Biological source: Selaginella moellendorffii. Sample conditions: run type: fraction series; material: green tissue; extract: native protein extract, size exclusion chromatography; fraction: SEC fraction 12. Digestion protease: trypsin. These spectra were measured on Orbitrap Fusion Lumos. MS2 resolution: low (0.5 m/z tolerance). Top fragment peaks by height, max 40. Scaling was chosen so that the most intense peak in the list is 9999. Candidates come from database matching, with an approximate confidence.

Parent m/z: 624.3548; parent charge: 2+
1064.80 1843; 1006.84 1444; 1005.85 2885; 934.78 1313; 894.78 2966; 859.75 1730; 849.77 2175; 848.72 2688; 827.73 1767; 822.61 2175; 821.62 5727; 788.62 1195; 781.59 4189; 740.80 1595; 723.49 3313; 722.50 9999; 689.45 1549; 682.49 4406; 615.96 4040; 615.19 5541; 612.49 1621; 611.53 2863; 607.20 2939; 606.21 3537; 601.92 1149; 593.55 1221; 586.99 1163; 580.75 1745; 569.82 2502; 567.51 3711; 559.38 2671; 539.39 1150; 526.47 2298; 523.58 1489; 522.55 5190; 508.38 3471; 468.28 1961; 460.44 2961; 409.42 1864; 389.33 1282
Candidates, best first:
1) EIALVYVAVDR: high, 99%
Elemental formula: C57H94N14O17
Error: +2.3 ppm
Matched intensity: 44%
Backbone bonds with an ion: 7 of 10
Species: Selaginella moellendorffii
Order not fixed by the main ion series: E1-I2, V9-R11
Explained peaks: 389.33 = y3, 409.42 = b4-18, 460.44 = y4, 526.47 = b5, 559.38 = y5, 615.19 = p-18(2+), 689.45 = b6, 722.50 = y6, 723.49 = y6 iso1, 788.62 = b7, 821.62 = y7, 822.61 = y7 iso1, 859.75 = b8, 934.78 = y8, 1005.85 = y9, 1006.84 = y9 iso1